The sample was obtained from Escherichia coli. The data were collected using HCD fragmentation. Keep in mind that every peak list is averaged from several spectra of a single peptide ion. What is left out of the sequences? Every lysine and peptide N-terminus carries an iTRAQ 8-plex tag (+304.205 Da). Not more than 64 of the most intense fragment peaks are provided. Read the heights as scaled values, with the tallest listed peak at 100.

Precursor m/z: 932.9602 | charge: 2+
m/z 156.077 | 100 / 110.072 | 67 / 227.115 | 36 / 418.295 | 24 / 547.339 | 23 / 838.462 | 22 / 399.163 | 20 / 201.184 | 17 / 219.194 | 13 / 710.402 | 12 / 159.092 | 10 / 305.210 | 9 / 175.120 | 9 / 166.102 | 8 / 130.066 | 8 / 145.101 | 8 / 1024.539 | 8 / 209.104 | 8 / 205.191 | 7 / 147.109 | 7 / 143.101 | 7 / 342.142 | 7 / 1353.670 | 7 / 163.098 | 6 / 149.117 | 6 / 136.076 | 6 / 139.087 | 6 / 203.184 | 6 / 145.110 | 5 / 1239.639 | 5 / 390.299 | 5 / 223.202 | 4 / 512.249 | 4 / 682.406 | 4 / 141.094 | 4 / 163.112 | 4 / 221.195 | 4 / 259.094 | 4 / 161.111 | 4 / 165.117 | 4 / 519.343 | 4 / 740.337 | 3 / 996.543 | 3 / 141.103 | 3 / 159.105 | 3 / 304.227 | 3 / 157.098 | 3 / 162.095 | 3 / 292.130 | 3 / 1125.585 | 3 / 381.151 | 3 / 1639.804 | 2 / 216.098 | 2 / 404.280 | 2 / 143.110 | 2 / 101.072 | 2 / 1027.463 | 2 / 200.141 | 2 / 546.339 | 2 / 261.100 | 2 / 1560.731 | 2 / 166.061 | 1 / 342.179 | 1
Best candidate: LEYQWTNNIGDAH (prob. 99%)
Modified residues: only the fixed ones
Formula: C76[13C]7H121N22[15N]O26
Intensity explained: 70%
Residues whose order the peaks leave open: none
Interpreted peaks:
m/z 156.077: y1
m/z 110.072: immonium H
m/z 227.115: y2
m/z 418.295: b1
m/z 547.339: b2
m/z 838.462: b4
m/z 399.163: y4
m/z 710.402: b3
m/z 159.092: immonium W
m/z 305.210: whole tag
m/z 1024.539: b5
m/z 209.104: y2-H2O
m/z 342.142: y3
m/z 1353.670: b8
m/z 136.076: immonium Y
m/z 1239.639: b7
m/z 390.299: a1
m/z 512.249: y5
m/z 682.406: a3
m/z 519.343: a2
m/z 740.337: y7
m/z 996.543: a5
m/z 292.130: int(YQ)
m/z 1125.585: b6
m/z 381.151: y4-H2O
m/z 216.098: int(TN)
m/z 101.072: immonium Q
m/z 1027.463: y9
m/z 342.179: int(NNI)